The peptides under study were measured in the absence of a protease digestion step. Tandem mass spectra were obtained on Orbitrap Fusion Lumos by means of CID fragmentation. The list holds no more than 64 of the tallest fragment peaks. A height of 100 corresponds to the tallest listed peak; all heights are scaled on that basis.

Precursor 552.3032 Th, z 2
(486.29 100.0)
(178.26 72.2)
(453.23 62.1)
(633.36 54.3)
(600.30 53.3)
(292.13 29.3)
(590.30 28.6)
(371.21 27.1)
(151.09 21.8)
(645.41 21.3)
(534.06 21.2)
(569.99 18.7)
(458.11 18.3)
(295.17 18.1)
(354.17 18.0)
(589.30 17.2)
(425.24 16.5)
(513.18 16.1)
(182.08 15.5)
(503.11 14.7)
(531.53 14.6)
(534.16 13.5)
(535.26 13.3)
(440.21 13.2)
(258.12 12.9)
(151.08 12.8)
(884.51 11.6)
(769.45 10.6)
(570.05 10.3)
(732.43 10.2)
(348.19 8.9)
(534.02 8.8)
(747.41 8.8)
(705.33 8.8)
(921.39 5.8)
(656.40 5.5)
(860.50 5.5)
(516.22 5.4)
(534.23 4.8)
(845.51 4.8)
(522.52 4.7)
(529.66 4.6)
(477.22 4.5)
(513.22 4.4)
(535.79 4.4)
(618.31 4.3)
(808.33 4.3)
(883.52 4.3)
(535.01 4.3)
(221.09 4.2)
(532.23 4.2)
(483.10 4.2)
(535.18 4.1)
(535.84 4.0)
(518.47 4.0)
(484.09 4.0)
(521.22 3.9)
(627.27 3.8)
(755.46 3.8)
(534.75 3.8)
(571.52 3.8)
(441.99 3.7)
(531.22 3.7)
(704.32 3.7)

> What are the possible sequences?
EEIVFPEKL
Est. probability: 99%

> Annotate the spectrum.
{"b3-H2O": 354.17, "b4-H2O": 453.23, "y4": 486.29, "b5-H2O": 600.30, "b5": 618.31, "y5": 633.36, "y6": 732.43, "y7": 845.51}

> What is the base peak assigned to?
You are looking at y4 at m/z 486.29, which corresponds to the last 4 residues (PEKL), charge 1+.

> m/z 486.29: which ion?
At m/z 486.29: y4, corresponding to the last 4 residues (PEKL), charge 1+.

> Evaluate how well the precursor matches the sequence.
Error in ppm: +0.7 (calculated m/z 552.3028).